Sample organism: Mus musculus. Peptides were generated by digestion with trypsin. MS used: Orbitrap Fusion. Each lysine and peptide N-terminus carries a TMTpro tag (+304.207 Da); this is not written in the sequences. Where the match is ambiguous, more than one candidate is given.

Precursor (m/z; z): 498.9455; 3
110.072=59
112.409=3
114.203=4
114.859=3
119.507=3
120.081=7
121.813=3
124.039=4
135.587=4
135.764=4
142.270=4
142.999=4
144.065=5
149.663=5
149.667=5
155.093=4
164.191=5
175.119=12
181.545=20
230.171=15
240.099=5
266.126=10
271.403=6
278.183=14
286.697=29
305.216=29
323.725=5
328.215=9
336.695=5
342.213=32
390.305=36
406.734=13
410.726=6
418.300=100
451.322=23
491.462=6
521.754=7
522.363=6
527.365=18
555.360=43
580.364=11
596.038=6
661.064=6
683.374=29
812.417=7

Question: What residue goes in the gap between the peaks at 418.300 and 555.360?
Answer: Peak-to-peak difference 137.060; matches histidine (H), residue mass 137.059.

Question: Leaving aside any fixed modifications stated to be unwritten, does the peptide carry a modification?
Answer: No, none.

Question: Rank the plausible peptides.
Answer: LHQECEK
Match confidence: confident, 99%
Runners-up: none found

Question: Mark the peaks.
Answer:
  451.322 y1
  580.364 y2
  683.374 y3
  812.417 y4
  418.300 b1
  555.360 b2
  278.183 b2 2+
  342.213 b3 2+
  406.734 b4 2+
  390.305 a1
  527.365 a2
  266.126 int(HQ)
  110.072 Imm-H
  305.216 intact tag

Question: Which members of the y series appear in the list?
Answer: y1, y2, y3 and y4.

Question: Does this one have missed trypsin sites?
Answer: Count: 0.